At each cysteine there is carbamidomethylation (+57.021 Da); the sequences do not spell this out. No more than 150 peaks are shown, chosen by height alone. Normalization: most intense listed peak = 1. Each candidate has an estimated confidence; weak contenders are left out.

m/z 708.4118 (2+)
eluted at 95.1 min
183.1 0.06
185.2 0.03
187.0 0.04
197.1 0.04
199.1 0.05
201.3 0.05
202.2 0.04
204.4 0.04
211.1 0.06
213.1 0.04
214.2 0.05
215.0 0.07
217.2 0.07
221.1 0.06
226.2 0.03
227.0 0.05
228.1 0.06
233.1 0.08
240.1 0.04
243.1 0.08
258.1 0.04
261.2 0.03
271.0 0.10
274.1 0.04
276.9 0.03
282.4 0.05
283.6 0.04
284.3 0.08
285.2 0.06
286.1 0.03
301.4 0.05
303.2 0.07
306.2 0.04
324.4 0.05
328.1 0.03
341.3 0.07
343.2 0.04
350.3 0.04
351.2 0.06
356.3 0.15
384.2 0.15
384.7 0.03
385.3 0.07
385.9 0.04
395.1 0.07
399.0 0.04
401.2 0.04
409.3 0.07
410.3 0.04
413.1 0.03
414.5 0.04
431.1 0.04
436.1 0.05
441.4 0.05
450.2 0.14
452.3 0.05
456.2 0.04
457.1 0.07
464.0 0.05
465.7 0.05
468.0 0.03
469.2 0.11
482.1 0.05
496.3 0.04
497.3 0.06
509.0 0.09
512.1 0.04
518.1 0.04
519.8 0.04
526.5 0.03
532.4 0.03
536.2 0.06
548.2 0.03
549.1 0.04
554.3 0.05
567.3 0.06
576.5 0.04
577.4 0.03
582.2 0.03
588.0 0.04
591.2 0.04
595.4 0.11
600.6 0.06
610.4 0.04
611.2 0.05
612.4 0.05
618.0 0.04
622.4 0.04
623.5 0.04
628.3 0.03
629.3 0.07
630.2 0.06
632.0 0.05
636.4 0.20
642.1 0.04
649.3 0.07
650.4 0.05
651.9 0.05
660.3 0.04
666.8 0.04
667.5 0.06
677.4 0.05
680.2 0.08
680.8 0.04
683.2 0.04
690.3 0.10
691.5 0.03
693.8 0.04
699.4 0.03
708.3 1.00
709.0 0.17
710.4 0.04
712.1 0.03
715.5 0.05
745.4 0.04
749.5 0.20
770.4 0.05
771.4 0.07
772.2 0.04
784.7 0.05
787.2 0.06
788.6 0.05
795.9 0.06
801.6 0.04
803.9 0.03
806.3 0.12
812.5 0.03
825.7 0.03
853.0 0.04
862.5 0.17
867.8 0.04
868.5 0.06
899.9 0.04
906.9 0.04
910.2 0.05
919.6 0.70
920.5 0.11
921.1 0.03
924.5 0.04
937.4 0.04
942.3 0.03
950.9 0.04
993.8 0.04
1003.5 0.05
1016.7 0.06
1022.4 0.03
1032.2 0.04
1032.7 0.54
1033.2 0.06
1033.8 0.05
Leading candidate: GIGGVLGLLWFQR (0.99)
Modified residues: none; Monoisotopic mass: 1414.8085 Da; Mass error: +0.4 ppm; Intensity explained: 27%; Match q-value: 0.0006; From protein: ATP-citrate synthase (Acly, Q91V92); Organism: Mus musculus; Neutral mass: 1414.809 Da; Cleavage: one end was not made by the enzyme
Ion assignments:
m/z 303.2: y2+
m/z 450.2: y3+
m/z 636.4: y4+
m/z 749.5: y5+
m/z 862.5: y6+
m/z 919.6: y7+
m/z 1032.7: y8+
m/z 680.2: y12++
m/z 228.1: b3+
m/z 384.2: b5+
m/z 497.3: b6+
m/z 554.3: b7+
m/z 667.5: b8+
m/z 649.3: b8-H2O+
m/z 356.3: a5+
m/z 920.5: y7+ iso1

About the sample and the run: The sample under study is from Mus musculus. The study asks which proteins the TP53 target E3 ubiquitin ligase RNF144B controls during suppression of transformation. Oncogene-expressing (E1A and HRas G12V) mouse embryonic fibroblasts carrying a control shRNA against Renilla luciferase or an shRNA against Rnf144b were compared by label-free steady-state proteomics in three biological replicates each. Sample conditions: material: oncogene-expressing (E1A, HRas G12V) mouse embryonic fibroblasts; genotype: control shRNA (Renilla); medium: DMEM with 10% FBS. Enzyme used for proteolysis: trypsin. The peptide ions were fragmented by HCD; the mass spectrometer was Orbitrap Eclipse. Fragment m/z values are accurate only to about 0.5.